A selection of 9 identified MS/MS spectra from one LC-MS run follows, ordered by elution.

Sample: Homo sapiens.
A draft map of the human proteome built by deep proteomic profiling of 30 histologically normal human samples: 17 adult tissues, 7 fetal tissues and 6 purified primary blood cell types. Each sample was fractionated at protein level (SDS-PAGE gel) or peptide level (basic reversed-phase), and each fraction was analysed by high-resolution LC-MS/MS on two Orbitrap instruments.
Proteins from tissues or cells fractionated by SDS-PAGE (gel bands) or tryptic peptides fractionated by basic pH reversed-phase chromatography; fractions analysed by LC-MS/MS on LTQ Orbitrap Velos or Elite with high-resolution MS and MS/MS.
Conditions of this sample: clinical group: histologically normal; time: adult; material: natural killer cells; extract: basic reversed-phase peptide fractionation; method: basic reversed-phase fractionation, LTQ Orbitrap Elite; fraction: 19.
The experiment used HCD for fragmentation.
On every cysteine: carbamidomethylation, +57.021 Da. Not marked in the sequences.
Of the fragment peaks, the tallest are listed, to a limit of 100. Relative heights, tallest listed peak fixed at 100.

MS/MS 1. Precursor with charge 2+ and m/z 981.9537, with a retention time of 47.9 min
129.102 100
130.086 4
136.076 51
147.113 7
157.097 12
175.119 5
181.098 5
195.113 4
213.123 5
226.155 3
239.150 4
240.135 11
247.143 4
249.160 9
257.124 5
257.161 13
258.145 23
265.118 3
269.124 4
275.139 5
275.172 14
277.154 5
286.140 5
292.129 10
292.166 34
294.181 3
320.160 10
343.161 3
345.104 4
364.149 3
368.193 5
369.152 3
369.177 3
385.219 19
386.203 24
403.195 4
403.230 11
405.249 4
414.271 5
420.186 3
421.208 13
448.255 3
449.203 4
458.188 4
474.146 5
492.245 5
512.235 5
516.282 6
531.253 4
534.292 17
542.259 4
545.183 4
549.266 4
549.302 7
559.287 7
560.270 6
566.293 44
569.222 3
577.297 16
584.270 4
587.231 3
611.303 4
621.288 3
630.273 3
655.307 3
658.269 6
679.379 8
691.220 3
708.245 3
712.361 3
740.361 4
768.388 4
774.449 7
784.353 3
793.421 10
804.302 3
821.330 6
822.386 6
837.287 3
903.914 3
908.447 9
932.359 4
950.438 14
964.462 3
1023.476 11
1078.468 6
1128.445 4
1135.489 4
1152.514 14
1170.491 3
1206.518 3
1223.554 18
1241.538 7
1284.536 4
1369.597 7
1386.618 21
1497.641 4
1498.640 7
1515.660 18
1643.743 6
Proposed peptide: [Carbamyl]-LYKEYAEDDNIYQQK
P(correct): 99%
What each peak is: a_1 = 129.102 | y_1-NH3 = 130.086 | imm Y = 136.076 | y_1 = 147.113 | b_1 = 157.097 | int. IY-CO = 249.160 | int. QQ = 257.124 | y_2-H2O = 257.161 | y_2-NH3 = 258.145 | y_2 = 275.172 | int. IY = 277.154 | int. YQ = 292.129 | a_2 = 292.166 | b_2 = 320.160 | int. DNI = 343.161 | int. DDN = 345.104 | int. EYA = 364.149 | y_3-H2O = 385.219 | y_3-NH3 = 386.203 | int. YKE-H2O = 403.195 | y_3 = 403.230 | int. YQQ = 420.186 | int. YKE = 421.208 | b_3 = 448.255 | int. DDNI = 458.188 | int. EDDN = 474.146 | int. KEYA = 492.245 | y_4-NH3 = 549.266 | a_4 = 549.302 | b_4-H2O = 559.287 | b_4-NH3 = 560.270 | y_4 = 566.293 | b_4 = 577.297 | int. YKEY = 584.270 | y_5 = 679.379 | b_5 = 740.361 | y_6 = 793.421 | y_13^2 = 822.386 | y_14^2 = 903.914 | y_7 = 908.447 | y_8 = 1023.476 | y_9-NH3 = 1135.489 | y_9 = 1152.514 | b_9 = 1170.491 | y_10-NH3 = 1206.518 | y_10 = 1223.554 | b_10 = 1284.536 | y_11-NH3 = 1369.597 | y_11 = 1386.618 | y_12-H2O = 1497.641 | y_12-NH3 = 1498.640 | y_12 = 1515.660 | y_13 = 1643.743

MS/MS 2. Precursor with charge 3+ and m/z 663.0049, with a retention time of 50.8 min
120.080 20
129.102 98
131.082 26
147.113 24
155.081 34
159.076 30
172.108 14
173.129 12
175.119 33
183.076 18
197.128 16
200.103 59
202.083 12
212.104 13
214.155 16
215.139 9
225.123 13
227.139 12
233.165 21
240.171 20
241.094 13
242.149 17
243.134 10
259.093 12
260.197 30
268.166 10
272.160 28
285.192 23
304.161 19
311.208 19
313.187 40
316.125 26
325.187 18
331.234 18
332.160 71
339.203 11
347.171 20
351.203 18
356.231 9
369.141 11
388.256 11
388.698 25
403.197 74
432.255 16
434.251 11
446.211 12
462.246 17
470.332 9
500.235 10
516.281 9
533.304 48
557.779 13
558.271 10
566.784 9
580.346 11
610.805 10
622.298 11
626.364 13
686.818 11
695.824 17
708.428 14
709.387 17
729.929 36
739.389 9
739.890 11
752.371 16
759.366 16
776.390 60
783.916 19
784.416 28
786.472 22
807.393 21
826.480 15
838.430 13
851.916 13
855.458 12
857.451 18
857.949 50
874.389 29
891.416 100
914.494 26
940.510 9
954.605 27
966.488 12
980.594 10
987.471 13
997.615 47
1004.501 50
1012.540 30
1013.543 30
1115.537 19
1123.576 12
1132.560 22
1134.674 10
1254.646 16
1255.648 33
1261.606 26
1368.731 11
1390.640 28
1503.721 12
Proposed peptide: [Carbamyl]-KIAQLEEQLDNETKER
P(correct): 99%
What each peak is: b_1 = 172.108 | y_1 = 175.119 | b_2-NH3 = 268.166 | b_2 = 285.192 | y_2 = 304.161 | int. IAQ = 313.187 | b_3-NH3 = 339.203 | b_3 = 356.231 | y_6^2 = 388.698 | y_3 = 432.255 | y_7^2 = 446.211 | int. QLEE = 500.235 | y_4-NH3 = 516.281 | y_4 = 533.304 | y_9-H2O^2 = 557.779 | y_9-NH3^2 = 558.271 | y_9^2 = 566.784 | b_5-NH3 = 580.346 | y_10-H2O^2 = 622.298 | y_11-H2O^2 = 686.818 | y_11^2 = 695.824 | b_6-NH3 = 709.387 | y_12^2 = 752.371 | y_6-NH3 = 759.366 | y_6 = 776.390 | y_13-H2O^2 = 807.393 | b_7-NH3 = 838.430 | y_14^2 = 851.916 | b_7 = 855.458 | y_7-NH3 = 874.389 | y_7 = 891.416 | b_8-NH3 = 966.488 | y_8-NH3 = 987.471 | y_8 = 1004.501 | y_9-NH3 = 1115.537 | y_9 = 1132.560 | y_10 = 1261.606 | y_11 = 1390.640 | y_12 = 1503.721

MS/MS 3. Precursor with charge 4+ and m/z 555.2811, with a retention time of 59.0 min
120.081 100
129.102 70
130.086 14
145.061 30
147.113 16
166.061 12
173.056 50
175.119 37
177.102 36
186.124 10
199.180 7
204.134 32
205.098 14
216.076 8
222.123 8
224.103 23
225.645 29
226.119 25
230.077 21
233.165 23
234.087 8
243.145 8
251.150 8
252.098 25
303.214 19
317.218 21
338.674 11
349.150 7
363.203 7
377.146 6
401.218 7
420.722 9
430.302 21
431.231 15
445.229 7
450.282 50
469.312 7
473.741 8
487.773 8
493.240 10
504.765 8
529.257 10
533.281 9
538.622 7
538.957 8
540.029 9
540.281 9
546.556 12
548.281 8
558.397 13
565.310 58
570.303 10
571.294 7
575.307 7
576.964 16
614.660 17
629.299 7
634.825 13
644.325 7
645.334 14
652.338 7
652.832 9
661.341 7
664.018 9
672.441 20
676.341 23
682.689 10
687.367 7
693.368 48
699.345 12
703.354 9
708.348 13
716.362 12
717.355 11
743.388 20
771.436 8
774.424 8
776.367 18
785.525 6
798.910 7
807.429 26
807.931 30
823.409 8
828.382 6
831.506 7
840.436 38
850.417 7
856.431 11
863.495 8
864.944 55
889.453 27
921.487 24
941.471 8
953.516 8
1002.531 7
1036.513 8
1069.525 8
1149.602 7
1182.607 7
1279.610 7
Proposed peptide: [Carbamyl]-EGFIDKNRDFLFQDFKR
P(correct): 99%
What each peak is: imm F = 120.081 | a_1 = 145.061 | b_1 = 173.056 | y_1 = 175.119 | int. GF-CO = 177.102 | int. GF = 205.098 | y_3^2 = 225.645 | b_2 = 230.077 | int. KN = 243.145 | y_2 = 303.214 | y_5-NH3^2 = 338.674 | a_3 = 349.150 | b_3 = 377.146 | y_6^2 = 420.722 | y_3 = 450.282 | y_12^3 = 538.622 | y_12^3+i = 538.957 | y_4-NH3 = 548.281 | y_4 = 565.310 | y_13^3 = 576.964 | y_14^3 = 614.660 | y_5-NH3 = 676.341 | y_16^3 = 682.689 | y_5 = 693.368 | y_11^2 = 743.388 | y_12-NH3^2 = 798.910 | y_12^2 = 807.429 | y_12^2+i = 807.931 | y_6-NH3 = 823.409 | y_6 = 840.436 | y_13-NH3^2 = 856.431 | y_13^2 = 864.944 | y_14^2 = 921.487 | y_7 = 953.516

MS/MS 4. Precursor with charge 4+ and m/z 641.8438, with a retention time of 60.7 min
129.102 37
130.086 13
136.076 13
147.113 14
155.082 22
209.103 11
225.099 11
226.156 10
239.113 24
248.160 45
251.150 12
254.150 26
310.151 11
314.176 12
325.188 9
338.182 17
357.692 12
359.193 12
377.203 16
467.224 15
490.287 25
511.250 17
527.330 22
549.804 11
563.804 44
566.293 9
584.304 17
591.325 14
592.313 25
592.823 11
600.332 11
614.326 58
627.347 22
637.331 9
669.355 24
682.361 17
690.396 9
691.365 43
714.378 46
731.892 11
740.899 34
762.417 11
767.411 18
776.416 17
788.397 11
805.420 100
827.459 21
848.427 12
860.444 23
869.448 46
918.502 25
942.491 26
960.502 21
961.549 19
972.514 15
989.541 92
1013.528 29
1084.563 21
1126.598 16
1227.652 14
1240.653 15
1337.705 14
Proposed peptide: [Carbamyl]-RLTLYDIAHTPGVAADLSHIETK
P(correct): 99%
What each peak is: y_1-H2O = 129.102 | y_1-NH3 = 130.086 | imm Y = 136.076 | y_1 = 147.113 | int. PG = 155.082 | int. AH = 209.103 | int. SH = 225.099 | int. HT = 239.113 | y_2 = 248.160 | int. HI = 251.150 | int. PGV = 254.150 | int. AHT = 310.151 | y_5^2 = 314.176 | int. PGVA = 325.188 | int. LSH = 338.182 | y_6^2 = 357.692 | y_3-H2O = 359.193 | y_3 = 377.203 | int. SHIE = 467.224 | y_4 = 490.287 | int. PGVAAD = 511.250 | b_4 = 527.330 | b_9^2 = 563.804 | y_11^2 = 592.313 | b_10^2 = 614.326 | y_5 = 627.347 | y_13^2 = 669.355 | b_12-H2O^2 = 682.361 | b_5 = 690.396 | b_12^2 = 691.365 | y_6 = 714.378 | b_13-H2O^2 = 731.892 | b_13^2 = 740.899 | b_14-H2O^2 = 767.411 | b_14^2 = 776.416 | b_6 = 805.420 | y_7 = 827.459 | b_16-H2O^2 = 860.444 | b_16^2 = 869.448 | b_7 = 918.502 | y_8 = 942.491 | b_18-H2O^2 = 960.502 | a_8 = 961.549 | b_8-NH3 = 972.514 | b_8 = 989.541 | y_9 = 1013.528 | y_10 = 1084.563 | b_9 = 1126.598 | b_10 = 1227.652 | y_12 = 1240.653 | y_13 = 1337.705

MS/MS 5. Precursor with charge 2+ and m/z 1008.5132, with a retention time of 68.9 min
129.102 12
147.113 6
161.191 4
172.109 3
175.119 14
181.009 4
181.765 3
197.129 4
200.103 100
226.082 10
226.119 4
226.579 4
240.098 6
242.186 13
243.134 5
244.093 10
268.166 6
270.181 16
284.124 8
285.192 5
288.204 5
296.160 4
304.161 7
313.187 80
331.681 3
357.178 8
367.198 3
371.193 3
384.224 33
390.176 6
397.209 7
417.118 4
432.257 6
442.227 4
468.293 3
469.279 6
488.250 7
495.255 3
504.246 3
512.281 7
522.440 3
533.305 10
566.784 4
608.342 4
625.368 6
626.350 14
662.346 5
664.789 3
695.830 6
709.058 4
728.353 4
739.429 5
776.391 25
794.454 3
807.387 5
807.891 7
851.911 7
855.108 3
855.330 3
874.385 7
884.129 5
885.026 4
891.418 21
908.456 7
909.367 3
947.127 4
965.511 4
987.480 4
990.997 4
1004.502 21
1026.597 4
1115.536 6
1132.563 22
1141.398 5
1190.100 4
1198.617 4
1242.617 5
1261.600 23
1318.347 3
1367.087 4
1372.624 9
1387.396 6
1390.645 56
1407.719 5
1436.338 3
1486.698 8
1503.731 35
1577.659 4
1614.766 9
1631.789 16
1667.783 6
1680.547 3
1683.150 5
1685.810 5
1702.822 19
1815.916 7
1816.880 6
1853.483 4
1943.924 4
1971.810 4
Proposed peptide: AKIAQLEEQLDNETKER at M+1
P(correct): 90%
What each peak is: y_1 = 175.119 | y_2 = 304.161 | int. IAQ = 313.187 | int. QLD = 357.178 | int. QLE = 371.193 | y_3 = 432.257 | int. AQLE = 442.227 | y_4 = 533.305 | y_9^2 = 566.784 | y_5 = 662.346 | y_11^2 = 695.830 | y_6 = 776.391 | y_13-H2O^2 = 807.387 | y_13-NH3^2 = 807.891 | y_14^2 = 851.911 | y_7-NH3 = 874.385 | y_7 = 891.418 | y_15^2 = 908.456 | y_8-NH3 = 987.480 | y_8 = 1004.502 | y_9-NH3 = 1115.536 | y_9 = 1132.563 | y_10 = 1261.600 | y_11-H2O = 1372.624 | y_11 = 1390.645 | y_12-NH3 = 1486.698 | y_12 = 1503.731 | y_13-NH3 = 1614.766 | y_13 = 1631.789 | y_14-NH3 = 1685.810 | y_14 = 1702.822 | y_15 = 1815.916

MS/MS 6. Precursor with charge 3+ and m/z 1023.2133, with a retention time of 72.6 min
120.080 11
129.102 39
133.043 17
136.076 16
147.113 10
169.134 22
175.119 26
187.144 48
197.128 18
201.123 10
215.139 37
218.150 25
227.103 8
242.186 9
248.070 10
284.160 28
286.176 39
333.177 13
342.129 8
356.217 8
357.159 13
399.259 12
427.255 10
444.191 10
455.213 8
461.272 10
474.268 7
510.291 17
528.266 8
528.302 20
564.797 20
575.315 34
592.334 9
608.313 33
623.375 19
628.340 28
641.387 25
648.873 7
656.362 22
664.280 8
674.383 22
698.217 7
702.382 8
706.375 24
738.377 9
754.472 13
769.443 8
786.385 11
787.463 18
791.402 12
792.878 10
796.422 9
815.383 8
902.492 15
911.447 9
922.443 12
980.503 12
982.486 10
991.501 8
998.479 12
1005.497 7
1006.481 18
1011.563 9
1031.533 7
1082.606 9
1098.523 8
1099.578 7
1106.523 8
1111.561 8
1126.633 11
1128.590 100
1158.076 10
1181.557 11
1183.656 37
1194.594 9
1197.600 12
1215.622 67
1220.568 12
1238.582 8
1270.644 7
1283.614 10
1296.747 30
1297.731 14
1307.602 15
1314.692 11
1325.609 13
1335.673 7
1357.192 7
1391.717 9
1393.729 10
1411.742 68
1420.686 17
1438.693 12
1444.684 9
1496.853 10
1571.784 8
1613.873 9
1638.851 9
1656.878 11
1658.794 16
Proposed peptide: TLALELLKDEGLLSCPVSPEDIVNKDAK
P(correct): 99%
What each peak is: y_1-H2O = 129.102 | imm C(cam) = 133.043 | y_1 = 147.113 | a_2 = 187.144 | b_2-H2O = 197.128 | y_2-NH3 = 201.123 | b_2 = 215.139 | y_2 = 218.150 | int. PE = 227.103 | int. LK = 242.186 | int. SC = 248.070 | int. PVS = 284.160 | b_3 = 286.176 | y_3 = 333.177 | int. PED = 342.129 | int. LEL = 356.217 | int. CPV = 357.159 | b_4 = 399.259 | int. LALE = 427.255 | int. SCPV = 444.191 | int. PEDI = 455.213 | y_4 = 461.272 | b_5-H2O = 510.291 | b_5 = 528.302 | y_10^2 = 564.797 | y_5 = 575.315 | b_11^2 = 592.334 | y_11^2 = 608.313 | b_6-H2O = 623.375 | b_6 = 641.387 | b_12^2 = 648.873 | y_6 = 674.383 | y_13^2 = 706.375 | b_7 = 754.472 | y_14^2 = 786.385 | y_7 = 787.463 | y_8 = 902.492 | y_9 = 1031.533 | y_10-NH3 = 1111.561 | b_10 = 1126.633 | y_10 = 1128.590 | b_11 = 1183.656 | y_11-H2O = 1197.600 | y_11 = 1215.622 | b_12 = 1296.747 | y_12 = 1314.692 | y_25^2 = 1391.717 | y_13-H2O = 1393.729 | y_13 = 1411.742 | b_14 = 1496.853 | y_14 = 1571.784 | b_15 = 1656.878 | y_15 = 1658.794

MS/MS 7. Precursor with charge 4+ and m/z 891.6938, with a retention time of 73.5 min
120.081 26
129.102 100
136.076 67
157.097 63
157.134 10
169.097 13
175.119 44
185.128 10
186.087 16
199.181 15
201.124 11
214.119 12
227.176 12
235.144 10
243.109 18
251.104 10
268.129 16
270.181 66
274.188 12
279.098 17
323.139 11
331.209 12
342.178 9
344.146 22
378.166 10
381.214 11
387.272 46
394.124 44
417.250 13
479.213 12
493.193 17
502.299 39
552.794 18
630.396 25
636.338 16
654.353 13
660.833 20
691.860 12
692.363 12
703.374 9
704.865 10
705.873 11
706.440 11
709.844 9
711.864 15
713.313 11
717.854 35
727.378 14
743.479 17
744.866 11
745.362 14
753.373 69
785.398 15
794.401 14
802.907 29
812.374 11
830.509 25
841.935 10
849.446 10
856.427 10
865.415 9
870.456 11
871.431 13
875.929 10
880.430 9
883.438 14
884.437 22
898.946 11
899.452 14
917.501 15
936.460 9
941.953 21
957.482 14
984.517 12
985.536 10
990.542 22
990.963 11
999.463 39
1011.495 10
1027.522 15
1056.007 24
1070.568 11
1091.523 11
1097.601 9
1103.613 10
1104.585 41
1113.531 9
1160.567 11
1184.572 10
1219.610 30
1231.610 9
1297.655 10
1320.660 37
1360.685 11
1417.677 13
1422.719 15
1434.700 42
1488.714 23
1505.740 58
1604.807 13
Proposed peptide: [Carbamyl]-ILFTHKEDLGGQALDDYVANTDNCSLKDLVR
P(correct): 99%
What each peak is: imm F = 120.081 | a_1 = 129.102 | imm Y = 136.076 | b_1 = 157.097 | int. AL-CO = 157.134 | y_1 = 175.119 | int. AL = 185.128 | int. GQ = 186.087 | int. SL = 201.124 | int. GGQ = 243.109 | int. DY-CO = 251.104 | b_2 = 270.181 | y_2 = 274.188 | int. DY = 279.098 | int. LDD = 344.146 | int. DYV = 378.166 | y_3 = 387.272 | int. DDY = 394.124 | b_3 = 417.250 | int. DDYV = 493.193 | y_4 = 502.299 | y_9^2 = 552.794 | y_5 = 630.396 | y_11^2 = 660.833 | b_12^2 = 691.860 | b_12^2+i = 692.363 | y_12^2 = 717.854 | b_13^2 = 727.378 | y_6 = 743.479 | y_13-NH3^2 = 744.866 | y_13-NH3^2+i = 745.362 | y_13^2 = 753.373 | y_14-NH3^2 = 794.401 | y_14^2 = 802.907 | y_7 = 830.509 | y_15-NH3^2 = 875.929 | y_15^2 = 884.437 | b_16^2 = 898.946 | b_16^2+i = 899.452 | y_16^2 = 941.953 | y_8 = 990.542 | y_17^2 = 999.463 | b_8 = 1027.522 | y_18^2 = 1056.007 | y_19^2 = 1091.523 | y_9 = 1104.585 | y_10 = 1219.610 | y_11 = 1320.660 | y_12-NH3 = 1417.677 | y_12 = 1434.700 | y_13-NH3 = 1488.714 | y_13 = 1505.740 | y_14 = 1604.807

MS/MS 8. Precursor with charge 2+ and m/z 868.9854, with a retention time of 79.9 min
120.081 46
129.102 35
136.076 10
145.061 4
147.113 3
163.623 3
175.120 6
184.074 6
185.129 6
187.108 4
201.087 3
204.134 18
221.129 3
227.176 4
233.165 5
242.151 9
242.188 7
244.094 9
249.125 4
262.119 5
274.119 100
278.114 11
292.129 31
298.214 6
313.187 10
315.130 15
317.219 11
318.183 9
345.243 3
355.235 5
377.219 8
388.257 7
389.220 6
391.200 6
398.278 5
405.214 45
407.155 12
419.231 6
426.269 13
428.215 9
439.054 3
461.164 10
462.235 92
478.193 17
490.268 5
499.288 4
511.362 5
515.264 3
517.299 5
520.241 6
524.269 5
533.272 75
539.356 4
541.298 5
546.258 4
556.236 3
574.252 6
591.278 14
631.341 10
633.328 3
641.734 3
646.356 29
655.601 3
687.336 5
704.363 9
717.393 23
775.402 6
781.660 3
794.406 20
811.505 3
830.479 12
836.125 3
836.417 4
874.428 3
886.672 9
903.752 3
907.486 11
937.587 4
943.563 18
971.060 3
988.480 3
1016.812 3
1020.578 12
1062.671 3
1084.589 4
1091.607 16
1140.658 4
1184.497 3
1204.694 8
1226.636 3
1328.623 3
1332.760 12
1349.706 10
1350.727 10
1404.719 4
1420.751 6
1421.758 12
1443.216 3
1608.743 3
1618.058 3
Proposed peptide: [Carbamyl]-TFLGALALIYNEALKG
P(correct): 99%
What each peak is: imm F = 120.081 | imm Y = 136.076 | b_1 = 145.061 | int. AL = 185.129 | y_2-NH3 = 187.108 | int. EA = 201.087 | y_2 = 204.134 | int. LI = 227.176 | int. LGA = 242.151 | int. LK = 242.188 | int. NE = 244.094 | b_2-H2O = 274.119 | int. YN = 278.114 | b_2 = 292.129 | int. LAL = 298.214 | int. GALA = 313.187 | int. NEA = 315.130 | y_3 = 317.219 | int. FLG = 318.183 | int. LGAL = 355.235 | a_3 = 377.219 | y_4 = 388.257 | int. FLGA = 389.220 | int. IYN = 391.200 | b_3 = 405.214 | int. YNE = 407.155 | int. NEAL = 428.215 | b_4 = 462.235 | int. YNEA = 478.193 | y_5-H2O = 499.288 | b_5-H2O = 515.264 | y_5 = 517.299 | int. IYNE = 520.241 | b_5 = 533.272 | y_6 = 631.341 | b_6 = 646.356 | b_7 = 717.393 | y_7 = 794.406 | b_8 = 830.479 | y_8 = 907.486 | b_9 = 943.563 | y_9 = 1020.578 | y_10 = 1091.607 | y_11 = 1204.694 | y_13 = 1332.760 | b_12 = 1349.706 | b_13 = 1420.751

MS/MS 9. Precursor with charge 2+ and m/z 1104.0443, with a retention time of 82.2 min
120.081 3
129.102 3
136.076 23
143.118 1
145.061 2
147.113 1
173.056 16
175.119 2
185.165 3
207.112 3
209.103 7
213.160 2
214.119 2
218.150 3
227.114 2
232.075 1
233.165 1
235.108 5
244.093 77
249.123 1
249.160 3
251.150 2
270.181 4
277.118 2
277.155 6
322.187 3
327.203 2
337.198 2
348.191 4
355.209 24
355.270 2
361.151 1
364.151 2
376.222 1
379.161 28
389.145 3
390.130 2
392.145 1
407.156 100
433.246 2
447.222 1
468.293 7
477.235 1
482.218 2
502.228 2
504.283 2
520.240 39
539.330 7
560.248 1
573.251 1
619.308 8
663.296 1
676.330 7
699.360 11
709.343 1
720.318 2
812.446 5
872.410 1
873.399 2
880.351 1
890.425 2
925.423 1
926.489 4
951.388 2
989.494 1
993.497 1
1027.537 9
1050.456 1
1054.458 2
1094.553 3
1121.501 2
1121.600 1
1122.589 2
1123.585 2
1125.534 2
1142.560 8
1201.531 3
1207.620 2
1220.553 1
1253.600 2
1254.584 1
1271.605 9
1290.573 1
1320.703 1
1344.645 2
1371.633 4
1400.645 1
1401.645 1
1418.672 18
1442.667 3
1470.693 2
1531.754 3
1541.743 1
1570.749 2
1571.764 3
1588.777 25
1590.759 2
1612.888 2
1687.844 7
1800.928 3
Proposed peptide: [Carbamyl]-EAYLVGLFEDTNLCAIHAK
P(correct): 99%
What each peak is: imm F = 120.081 | y_1-H2O = 129.102 | imm Y = 136.076 | a_1 = 145.061 | y_1 = 147.113 | b_1 = 173.056 | int. LV-CO = 185.165 | int. AY-CO = 207.112 | int. HA = 209.103 | int. LV = 213.160 | y_2 = 218.150 | int. CA = 232.075 | int. AY = 235.108 | b_2 = 244.093 | int. FE-CO = 249.123 | int. YL-CO = 249.160 | int. IH = 251.150 | int. LVG = 270.181 | int. FE = 277.118 | int. YL = 277.155 | int. AIH = 322.187 | y_3-H2O = 337.198 | int. AYL = 348.191 | y_3 = 355.209 | int. YLV = 376.222 | a_3 = 379.161 | b_3-H2O = 389.145 | int. FED = 392.145 | b_3 = 407.156 | int. YLVG = 433.246 | int. GLFE = 447.222 | y_4 = 468.293 | int. CAIH = 482.218 | b_4-H2O = 502.228 | b_4 = 520.240 | y_5 = 539.330 | b_5 = 619.308 | b_6 = 676.330 | y_6 = 699.360 | y_7 = 812.446 | y_8 = 926.489 | y_9 = 1027.537 | y_10-NH3 = 1125.534 | y_10 = 1142.560 | y_11-H2O = 1253.600 | y_11-NH3 = 1254.584 | y_11 = 1271.605 | y_12-NH3 = 1401.645 | y_12 = 1418.672 | y_13 = 1531.754 | y_14-NH3 = 1571.764 | y_14 = 1588.777 | y_15 = 1687.844 | y_16 = 1800.928